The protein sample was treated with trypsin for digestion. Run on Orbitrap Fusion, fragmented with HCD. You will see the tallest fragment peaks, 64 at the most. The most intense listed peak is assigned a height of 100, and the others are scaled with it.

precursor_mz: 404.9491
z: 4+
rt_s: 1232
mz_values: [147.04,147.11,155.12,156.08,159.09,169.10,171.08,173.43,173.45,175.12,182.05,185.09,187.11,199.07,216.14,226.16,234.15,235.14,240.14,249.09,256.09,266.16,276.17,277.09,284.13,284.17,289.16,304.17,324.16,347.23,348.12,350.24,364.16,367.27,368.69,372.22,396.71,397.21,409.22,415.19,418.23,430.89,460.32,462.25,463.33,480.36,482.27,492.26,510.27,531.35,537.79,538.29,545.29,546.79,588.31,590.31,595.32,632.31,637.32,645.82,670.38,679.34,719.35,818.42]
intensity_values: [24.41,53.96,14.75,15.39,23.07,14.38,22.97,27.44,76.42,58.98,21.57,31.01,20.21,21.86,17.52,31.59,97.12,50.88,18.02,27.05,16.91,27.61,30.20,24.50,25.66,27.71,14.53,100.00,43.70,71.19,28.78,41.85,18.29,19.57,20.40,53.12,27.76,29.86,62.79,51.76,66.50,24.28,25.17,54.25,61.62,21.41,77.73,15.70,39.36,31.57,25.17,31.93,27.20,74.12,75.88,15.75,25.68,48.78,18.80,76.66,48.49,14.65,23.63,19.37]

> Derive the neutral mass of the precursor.
Mass (neutral) 1615.767 Da, computed as (m/z − 1.00728) × 4.

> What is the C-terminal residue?
Residue: arginine (R).

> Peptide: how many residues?
Residues: 12.

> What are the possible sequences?
YVDM(ox)EKVEFRER
Assignment confidence: 0.99

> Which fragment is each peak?
y1 175.12, a2 235.14, y4^2 304.17, y5^2 368.69, y6-H2O^2 409.22, y6^2 418.23, y7^2 482.27, y8-H2O^2 537.79, y8-NH3^2 538.29, y8^2 546.79, y4-NH3 590.31, y5-NH3 719.35, y6-NH3 818.42